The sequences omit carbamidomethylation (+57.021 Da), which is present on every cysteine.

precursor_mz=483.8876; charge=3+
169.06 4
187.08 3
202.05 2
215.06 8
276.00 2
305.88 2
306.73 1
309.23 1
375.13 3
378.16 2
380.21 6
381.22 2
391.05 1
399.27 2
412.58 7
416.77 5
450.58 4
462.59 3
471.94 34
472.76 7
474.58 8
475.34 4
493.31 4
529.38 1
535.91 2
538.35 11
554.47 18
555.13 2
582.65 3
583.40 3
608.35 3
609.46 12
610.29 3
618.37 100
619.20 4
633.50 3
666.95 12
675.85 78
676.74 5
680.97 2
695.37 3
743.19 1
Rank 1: VDCDQHSDIAQR(+6) (firm)
Modified residues: a heavy SILAC label on R12
Error: +0.0 ppm
Explained intensity: 75%
Bond coverage: 9 of 11
Protein: Endoplasmic reticulum resident protein 44 (ERP44, Q9BS26)
Protein's organism: Homo sapiens
Neutral mass: 1448.641 Da
Order not shown by the fragments: D4-Q5, Q11-R12
Identified fragments: 309.23 -> y2; 380.21 -> y3; 493.31 -> y4; 608.35 -> y5; 695.37 -> y6; 416.77 -> y7++; 538.35 -> y9++; 618.37 -> y10++; 675.85 -> y11++; 215.06 -> b2; 375.13 -> b3; 535.91 -> b9++; 471.94 -> y8-H2O++; 609.46 -> y10-H2O++; 666.95 -> y11-H2O++; 187.08 -> a2; 381.22 -> y3 isotope

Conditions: Taxonomy: Homo sapiens. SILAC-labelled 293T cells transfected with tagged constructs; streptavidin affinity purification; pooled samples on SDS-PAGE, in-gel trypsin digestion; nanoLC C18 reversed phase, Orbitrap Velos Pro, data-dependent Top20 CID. Sample conditions: strain: 293T; material: cell lysate; extract: streptavidin affinity purification. The peptides come from proteins digested with trypsin. The measurements were made on LTQ Orbitrap Velos. Fragments were measured at unit resolution, so match them within 0.5 m/z.